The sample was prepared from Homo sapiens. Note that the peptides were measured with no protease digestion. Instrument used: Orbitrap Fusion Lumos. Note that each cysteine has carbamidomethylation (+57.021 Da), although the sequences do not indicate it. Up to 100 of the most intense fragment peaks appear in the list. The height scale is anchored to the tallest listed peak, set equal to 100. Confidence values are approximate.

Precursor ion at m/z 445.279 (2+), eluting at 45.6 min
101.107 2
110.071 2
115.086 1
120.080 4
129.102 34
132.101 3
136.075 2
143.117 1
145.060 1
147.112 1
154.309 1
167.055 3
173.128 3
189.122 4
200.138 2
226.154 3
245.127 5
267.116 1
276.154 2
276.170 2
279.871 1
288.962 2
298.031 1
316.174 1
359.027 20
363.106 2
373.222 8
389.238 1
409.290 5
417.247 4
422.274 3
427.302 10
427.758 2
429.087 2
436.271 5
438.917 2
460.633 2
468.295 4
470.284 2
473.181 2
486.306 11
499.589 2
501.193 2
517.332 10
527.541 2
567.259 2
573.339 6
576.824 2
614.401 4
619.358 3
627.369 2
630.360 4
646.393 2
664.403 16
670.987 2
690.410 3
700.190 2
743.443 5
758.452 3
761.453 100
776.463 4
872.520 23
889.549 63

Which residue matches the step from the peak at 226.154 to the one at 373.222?
They sit 147.068 apart, and that matches phenylalanine (F) (residue mass 147.068).

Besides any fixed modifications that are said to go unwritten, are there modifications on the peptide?
Modifications to report: none.

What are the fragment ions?
y1 at 132.101 | y2 at 189.122 | y3 at 276.154 | y4 at 389.238 | y5 at 517.332 | y6 at 664.403 | y7 at 761.453 | b2 at 226.154 | b3 at 373.222 | b5 at 614.401 | b7 at 758.452 | y6-H2O at 646.393 | y7-H2O at 743.443 | a1 at 101.107 | p-H2O^2 at 436.271 | p at 889.549 | int(SG) at 145.060 | int(PF) at 245.127 | int(FK) at 276.170 | int(PFKL) at 486.306 | int(PFKLS) at 573.339 | int(PFKLSG) at 630.360 | imm F at 120.080

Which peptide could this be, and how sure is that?
KPFKLSGL
Probability correct: 98%

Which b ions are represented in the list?
b2, b3, b5 and b7.

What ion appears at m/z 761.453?
m/z 761.453 corresponds to y7, i.e. the last 7 residues (PFKLSGL), charge 1+.

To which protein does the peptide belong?
MARCKS-related protein (MARCKSL1, P49006), residues 96 to 103.

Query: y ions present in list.
y1, y2, y3, y4, y5, y6 and y7.